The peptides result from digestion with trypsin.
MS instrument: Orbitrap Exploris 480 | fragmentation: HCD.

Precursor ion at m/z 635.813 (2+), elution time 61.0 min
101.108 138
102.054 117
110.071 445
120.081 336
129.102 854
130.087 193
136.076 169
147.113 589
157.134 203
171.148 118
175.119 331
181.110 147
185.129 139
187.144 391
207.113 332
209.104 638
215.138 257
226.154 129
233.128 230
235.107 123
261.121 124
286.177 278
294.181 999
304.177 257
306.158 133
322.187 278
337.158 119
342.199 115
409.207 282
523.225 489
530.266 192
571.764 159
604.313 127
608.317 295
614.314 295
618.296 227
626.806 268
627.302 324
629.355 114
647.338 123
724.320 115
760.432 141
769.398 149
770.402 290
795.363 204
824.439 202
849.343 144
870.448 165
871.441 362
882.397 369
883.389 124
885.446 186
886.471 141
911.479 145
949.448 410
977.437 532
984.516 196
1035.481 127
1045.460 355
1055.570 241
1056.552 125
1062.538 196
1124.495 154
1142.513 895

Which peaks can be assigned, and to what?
[(101.108, "a1"), (102.054, "Imm-E"), (120.081, "Imm-F"), (129.102, "y1-H2O"), (130.087, "y1-NH3"), (136.076, "Imm-Y"), (147.113, "y1"), (226.154, "b2"), (233.128, "internal PY-CO"), (261.121, "internal PY"), (294.181, "y2"), (409.207, "y3"), (571.764, "y9 2+"), (626.806, "prec-H2O 2+"), (627.302, "prec-H2O 2+ isotope"), (795.363, "y6"), (882.397, "y7"), (977.437, "b8"), (1045.460, "y8"), (1124.495, "b9"), (1142.513, "y9")]

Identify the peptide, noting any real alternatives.
#1 KPYSAWEDFK [strong, 90%]

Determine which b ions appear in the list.
b2, b8 and b9.

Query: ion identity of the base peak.
Peak m/z 294.181 -> y2: the last 2 residues (FK), charge 1+.